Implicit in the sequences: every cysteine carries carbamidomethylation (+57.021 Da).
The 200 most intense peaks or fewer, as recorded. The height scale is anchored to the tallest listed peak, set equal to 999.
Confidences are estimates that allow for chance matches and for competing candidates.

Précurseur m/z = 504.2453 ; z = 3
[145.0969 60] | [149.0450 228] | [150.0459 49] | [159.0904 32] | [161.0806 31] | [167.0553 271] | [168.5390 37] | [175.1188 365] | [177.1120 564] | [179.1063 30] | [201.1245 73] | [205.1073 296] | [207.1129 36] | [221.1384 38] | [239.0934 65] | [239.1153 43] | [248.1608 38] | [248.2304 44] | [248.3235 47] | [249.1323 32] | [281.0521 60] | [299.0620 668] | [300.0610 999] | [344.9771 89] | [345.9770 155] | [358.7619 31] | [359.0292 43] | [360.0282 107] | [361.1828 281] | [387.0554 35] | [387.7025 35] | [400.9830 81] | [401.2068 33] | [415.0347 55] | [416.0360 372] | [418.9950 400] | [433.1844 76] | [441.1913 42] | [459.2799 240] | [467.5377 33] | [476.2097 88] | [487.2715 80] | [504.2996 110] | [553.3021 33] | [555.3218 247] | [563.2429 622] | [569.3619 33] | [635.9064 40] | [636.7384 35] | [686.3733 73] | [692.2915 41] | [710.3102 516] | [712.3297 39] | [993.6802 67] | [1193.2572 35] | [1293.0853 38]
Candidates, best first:
1) MGIETVAVFSDADR	90%
PTMs: none; Monoisotopic mass: 1509.7133 Da; Matched intensity: 23%; Bond coverage: 5 of 13; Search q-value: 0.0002; Protein's organism: Caenorhabditis elegans; Observed mass: 1509.714 Da; Order not fixed by the main ion series: M1-V8, A12-D13
Peak annotations: 563.2429 = y5+ | 710.3102 = y6+ | 175.1188 = y1+ | 361.1828 = y3+ | 476.2097 = y4+

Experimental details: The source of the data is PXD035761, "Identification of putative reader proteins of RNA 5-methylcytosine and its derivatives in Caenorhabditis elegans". The sample originates from Caenorhabditis elegans. Experimental condition: material: whole worm lysate, RNA bait pulldown; time: gravid adult; medium: NGM plates with E. coli HB101. Digested with trypsin. The data come from Q Exactive. The software merged each recognised isotope cluster into one peak at charge 1.